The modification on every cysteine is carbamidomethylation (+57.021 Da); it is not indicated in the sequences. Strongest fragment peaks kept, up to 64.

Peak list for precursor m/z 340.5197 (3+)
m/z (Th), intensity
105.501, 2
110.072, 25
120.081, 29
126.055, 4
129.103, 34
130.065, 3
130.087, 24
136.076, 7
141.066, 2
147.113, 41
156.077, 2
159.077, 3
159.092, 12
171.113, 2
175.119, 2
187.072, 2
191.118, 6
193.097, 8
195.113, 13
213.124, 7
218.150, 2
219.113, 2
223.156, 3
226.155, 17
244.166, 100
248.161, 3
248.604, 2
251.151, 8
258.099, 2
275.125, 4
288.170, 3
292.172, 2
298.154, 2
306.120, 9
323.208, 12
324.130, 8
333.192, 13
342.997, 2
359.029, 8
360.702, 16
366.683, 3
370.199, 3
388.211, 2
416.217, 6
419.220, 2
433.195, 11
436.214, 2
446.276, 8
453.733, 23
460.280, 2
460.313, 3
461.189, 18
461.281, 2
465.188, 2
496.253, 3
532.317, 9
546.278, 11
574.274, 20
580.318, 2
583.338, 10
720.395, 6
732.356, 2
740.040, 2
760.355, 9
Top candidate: LGEHHLWK - 0.99
Mass error: +2.4 ppm; Matched intensity: 48%; Protein: Kallikrein-9 (KLK9, Q9UKQ9); Location: 73-80; Taxon: Homo sapiens; Observed mass: 1018.537 Da; Order taken from the database: none
Interpreted peaks: 147.113 [y1], 129.103 [y1-18], 110.072 [imm H], 130.087 [y1-17], 453.733 [y7^2+], 574.274 [b5], 461.189 [internal GEHH], 360.702 [y5^2+], 333.192 [y2], 159.092 [imm W], 546.278 [a5], 583.338 [y4], 306.120 [internal GEH-18], 324.130 [internal GEH], 446.276 [y3], 720.395 [y5], 416.217 [y6-18^2+], 292.172 [y4^2+], 388.211 [internal HHL], 219.113 [b4^2+], 171.113 [b2]

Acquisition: The sample material stems from Homo sapiens. The sample: material: saliva; clinical group: healthy. Proteins were subjected to digestion with trypsin. Fragmented using HCD.